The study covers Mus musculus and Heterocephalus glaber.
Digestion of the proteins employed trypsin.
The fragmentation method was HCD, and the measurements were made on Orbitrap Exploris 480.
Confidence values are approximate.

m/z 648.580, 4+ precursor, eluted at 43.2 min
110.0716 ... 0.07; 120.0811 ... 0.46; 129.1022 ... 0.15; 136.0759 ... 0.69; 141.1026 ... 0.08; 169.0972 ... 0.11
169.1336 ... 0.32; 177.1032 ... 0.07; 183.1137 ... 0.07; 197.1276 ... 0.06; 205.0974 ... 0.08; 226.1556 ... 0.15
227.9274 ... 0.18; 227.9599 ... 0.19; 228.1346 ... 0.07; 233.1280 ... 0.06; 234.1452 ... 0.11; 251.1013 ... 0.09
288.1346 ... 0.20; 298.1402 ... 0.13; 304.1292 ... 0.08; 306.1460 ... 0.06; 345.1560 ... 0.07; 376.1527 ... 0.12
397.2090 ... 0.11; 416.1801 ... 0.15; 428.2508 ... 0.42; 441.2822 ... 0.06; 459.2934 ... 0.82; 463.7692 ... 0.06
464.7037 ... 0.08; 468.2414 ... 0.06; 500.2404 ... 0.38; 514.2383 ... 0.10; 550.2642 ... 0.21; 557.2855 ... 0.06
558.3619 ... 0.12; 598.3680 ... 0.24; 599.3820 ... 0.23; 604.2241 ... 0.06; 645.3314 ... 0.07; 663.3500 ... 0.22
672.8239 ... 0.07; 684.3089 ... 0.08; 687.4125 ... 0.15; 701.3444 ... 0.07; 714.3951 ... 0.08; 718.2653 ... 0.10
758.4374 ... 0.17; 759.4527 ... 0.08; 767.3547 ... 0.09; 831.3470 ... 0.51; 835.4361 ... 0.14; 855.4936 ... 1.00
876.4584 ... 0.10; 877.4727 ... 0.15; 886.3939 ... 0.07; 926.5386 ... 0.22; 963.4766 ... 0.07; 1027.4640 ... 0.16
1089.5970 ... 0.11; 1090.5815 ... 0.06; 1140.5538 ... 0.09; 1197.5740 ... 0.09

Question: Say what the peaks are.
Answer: 234.1452 y2, 459.2934 y4, 558.3619 y5, 758.4374 y7, 855.4936 y8, 428.2508 y8++, 926.5386 y9, 463.7692 y9++, 1089.5970 y10, 228.1346 b2, 684.3089 b6, 831.3470 b7, 416.1801 b7++, 464.7037 b8++, 1027.4640 b9, 514.2383 b9++, 1140.5538 b10, 1197.5740 b11, 672.8239 b12++, 129.1022 y1-H2O, 441.2822 y4-H2O, 963.4766 b9-CH4SO, 141.1026 int. AP-CO, 169.0972 int. AP, 169.1336 int. PV-CO, 177.1032 int. GF-CO, 197.1276 int. PV, 205.0974 int. GF, 226.1556 int. PK, 288.1346 int. FGT-H2O, 298.1402 int. PAE, 306.1460 int. FGT, 397.2090 int. PAEV, 110.0716 immonium H, 120.0811 immonium F, 136.0759 immonium Y

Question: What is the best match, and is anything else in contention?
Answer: LNDGHFM[Oxidation]PVLGFGTYAPAEVPKSK
Assignment confidence: 99%
Lower-ranked matches: -

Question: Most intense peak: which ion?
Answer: m/z 855.4936 = y8; the last 8 residues (PAEVPKSK), charge 1+.

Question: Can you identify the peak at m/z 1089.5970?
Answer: The ion observed at m/z 1089.5970 is y10. It represents the last 10 residues (YAPAEVPKSK), charge 1+.

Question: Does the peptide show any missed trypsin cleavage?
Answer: 1, after K22.

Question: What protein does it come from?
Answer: Aldo-keto reductase family 1 member C1 homolog isoform X1 (LOC101716553, A0AAX6PVJ8, Heterocephalus glaber), residues 34 to 57 (not unique: other genes encoding it, 1).